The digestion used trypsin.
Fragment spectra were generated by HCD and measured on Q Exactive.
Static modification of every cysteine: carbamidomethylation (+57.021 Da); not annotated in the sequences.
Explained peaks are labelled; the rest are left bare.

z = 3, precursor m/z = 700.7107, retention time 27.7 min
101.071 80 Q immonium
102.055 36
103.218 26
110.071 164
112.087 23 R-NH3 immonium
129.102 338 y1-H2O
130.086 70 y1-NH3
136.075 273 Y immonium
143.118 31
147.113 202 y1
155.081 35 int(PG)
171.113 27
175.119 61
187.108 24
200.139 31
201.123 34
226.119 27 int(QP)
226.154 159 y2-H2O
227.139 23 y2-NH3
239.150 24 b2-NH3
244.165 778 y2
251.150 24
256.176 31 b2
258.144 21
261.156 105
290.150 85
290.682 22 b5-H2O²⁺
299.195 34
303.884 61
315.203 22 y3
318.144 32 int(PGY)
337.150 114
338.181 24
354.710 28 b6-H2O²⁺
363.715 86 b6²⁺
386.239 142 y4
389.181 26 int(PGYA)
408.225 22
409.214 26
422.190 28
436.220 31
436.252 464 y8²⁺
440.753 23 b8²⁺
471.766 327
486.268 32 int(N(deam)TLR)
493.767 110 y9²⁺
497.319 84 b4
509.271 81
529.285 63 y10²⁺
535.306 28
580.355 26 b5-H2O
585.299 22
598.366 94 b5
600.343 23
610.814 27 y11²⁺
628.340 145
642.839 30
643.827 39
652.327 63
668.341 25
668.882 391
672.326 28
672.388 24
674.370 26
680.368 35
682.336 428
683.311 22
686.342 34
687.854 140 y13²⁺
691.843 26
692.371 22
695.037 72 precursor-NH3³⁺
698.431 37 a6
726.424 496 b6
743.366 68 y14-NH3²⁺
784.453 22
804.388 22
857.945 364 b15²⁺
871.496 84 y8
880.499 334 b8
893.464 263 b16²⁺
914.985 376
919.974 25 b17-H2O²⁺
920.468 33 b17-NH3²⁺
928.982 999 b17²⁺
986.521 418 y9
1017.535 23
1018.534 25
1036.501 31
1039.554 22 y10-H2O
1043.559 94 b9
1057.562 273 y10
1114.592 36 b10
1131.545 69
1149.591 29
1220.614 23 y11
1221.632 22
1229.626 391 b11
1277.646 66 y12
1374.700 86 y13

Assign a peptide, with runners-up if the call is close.
* VRIQTQPGYAN(deam)TLRDAAPK [0.99]

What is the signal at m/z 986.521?
m/z 986.521 = y9; the last 9 residues (NTLRDAAPK), charge 1+.